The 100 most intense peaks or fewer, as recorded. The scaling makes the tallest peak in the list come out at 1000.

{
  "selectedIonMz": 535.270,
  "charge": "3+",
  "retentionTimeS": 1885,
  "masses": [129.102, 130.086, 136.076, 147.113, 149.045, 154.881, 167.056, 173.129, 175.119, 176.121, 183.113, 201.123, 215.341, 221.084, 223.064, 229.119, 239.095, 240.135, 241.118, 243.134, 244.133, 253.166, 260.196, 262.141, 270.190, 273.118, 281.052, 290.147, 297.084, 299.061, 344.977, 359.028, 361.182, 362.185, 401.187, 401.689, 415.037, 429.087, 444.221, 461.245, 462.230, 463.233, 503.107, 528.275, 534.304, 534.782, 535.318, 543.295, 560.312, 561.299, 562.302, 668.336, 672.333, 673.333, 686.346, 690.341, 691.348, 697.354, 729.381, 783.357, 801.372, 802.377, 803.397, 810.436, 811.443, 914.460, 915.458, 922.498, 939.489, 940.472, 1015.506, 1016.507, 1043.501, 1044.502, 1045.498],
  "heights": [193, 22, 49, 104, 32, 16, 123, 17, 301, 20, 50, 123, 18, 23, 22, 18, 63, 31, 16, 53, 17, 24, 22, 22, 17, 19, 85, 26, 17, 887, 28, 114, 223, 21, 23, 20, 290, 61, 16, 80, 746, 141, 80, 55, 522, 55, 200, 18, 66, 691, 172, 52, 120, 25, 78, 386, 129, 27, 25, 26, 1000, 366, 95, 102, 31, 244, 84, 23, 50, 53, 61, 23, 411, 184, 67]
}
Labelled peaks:
internal VT-CO 173.129
y1 175.119
y1 isotope 176.121
internal VT-H2O 183.113
internal VT 201.123
internal DL 229.119
internal LE 243.134
b2-NH3 253.166
b2 270.190
y2-NH3 273.118
y2 290.147
y3 361.182
y3 isotope 362.185
b7++ 401.187
b7++ isotope 401.689
y4-H2O 444.221
y4 462.230
y4 isotope 463.233
b4 528.275
y5 561.299
y5 isotope 562.302
b6-H2O 668.336
y6-H2O 672.333
y6-H2O isotope 673.333
b6 686.346
y6 690.341
y6 isotope 691.348
b7-H2O 783.357
b7 801.372
b7 isotope 802.377
b8 914.460
b8 isotope 915.458
a9 1015.506
a9 isotope 1016.507
b9 1043.501
b9 isotope 1044.502
b9 2nd isotope 1045.498
Match: IREEGTDLEVTAN[Deamidated]R [0.99]
Mods: deamidation on N13 | Chemical formula: C65H110N20O27 | Backbone bonds with an ion: 10 of 13 | Protein's organism: Homo sapiens | Order taken from the database: I1-R2, G5-T6

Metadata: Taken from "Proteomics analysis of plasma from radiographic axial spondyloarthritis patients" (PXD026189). In terms of species, the sample is from Homo sapiens. Plasma depleted of six abundant proteins (Hu6 affinity cartridge), short SDS-PAGE migration, single band excised, trypsin digestion, label-free LC-MS/MS on Q Exactive HF. Recorded for this sample: material: depleted plasma; treatment: adalimumab; clinical group: axial spondyloarthritis, responder. Digested with trypsin. Spectrometer: Q Exactive HF.